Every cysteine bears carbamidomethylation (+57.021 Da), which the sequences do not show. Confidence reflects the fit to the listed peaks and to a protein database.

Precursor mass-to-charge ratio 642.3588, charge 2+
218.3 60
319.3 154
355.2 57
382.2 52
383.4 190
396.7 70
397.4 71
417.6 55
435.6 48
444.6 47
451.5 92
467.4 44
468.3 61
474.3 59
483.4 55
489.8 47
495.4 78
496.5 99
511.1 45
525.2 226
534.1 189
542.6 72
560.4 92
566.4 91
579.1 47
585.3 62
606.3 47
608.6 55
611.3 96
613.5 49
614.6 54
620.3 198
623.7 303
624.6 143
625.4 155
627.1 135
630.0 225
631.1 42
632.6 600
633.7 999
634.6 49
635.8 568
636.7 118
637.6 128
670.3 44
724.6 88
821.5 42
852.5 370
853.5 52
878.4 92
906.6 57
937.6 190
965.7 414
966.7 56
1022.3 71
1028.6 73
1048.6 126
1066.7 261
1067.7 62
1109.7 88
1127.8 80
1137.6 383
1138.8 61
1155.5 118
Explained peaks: y2 = 218.3; y3 = 319.3; y5 = 560.4; y9 = 1028.6; y10 = 1127.8; b4 = 566.4; b6 = 724.6; b7 = 852.5; b8 = 965.7; b9 = 1066.7; b9^2 = 534.1; b10 = 1137.6; b5-NH3 = 620.3; b9-H2O = 1048.6; a8 = 937.6; y10-H2O or a10 = 1109.7; parent-H2O^2 = 633.7; b7 isotope = 853.5; b8 isotope = 966.7; b9 isotope = 1067.7; b10 isotope = 1138.8
Proposed peptides: {"RVFYASQITAK": "low", "RVFYASQLTAK": "low"}
Mass alone cannot separate the I and L versions.

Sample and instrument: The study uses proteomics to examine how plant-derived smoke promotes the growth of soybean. Proteins were subjected to digestion with trypsin. Spectra from LTQ Orbitrap. MS2 resolution: low (0.5 m/z tolerance).